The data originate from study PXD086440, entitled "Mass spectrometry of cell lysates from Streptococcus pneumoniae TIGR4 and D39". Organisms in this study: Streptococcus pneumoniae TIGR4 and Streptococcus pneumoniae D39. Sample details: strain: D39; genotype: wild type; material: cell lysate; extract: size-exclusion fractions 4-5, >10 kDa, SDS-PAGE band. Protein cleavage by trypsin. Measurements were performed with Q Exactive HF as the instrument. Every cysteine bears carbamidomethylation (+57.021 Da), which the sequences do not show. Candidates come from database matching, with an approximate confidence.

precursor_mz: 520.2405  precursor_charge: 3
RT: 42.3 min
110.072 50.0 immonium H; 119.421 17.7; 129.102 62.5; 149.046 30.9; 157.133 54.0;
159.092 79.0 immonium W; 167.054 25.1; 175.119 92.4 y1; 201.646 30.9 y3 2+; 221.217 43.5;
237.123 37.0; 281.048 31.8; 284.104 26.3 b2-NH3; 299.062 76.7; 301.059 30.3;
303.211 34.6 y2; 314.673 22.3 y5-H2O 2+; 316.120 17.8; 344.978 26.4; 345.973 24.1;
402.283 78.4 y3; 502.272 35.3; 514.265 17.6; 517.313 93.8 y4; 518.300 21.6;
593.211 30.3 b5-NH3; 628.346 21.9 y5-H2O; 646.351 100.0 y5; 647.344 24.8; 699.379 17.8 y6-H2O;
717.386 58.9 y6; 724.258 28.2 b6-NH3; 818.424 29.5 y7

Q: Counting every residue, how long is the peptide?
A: Peptide length = 13 residues.

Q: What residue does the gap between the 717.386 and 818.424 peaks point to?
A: A residue mass of 101.048, that of threonine (T), matches the observed gap of 101.038.

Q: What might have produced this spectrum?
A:
1. WNHGDMTAEDVKR, probability 0.99

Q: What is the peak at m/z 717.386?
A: Assignment for m/z 717.386: y6, i.e. the last 6 residues (AEDVKR), charge 1+.

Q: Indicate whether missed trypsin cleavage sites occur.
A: 1, namely after K12.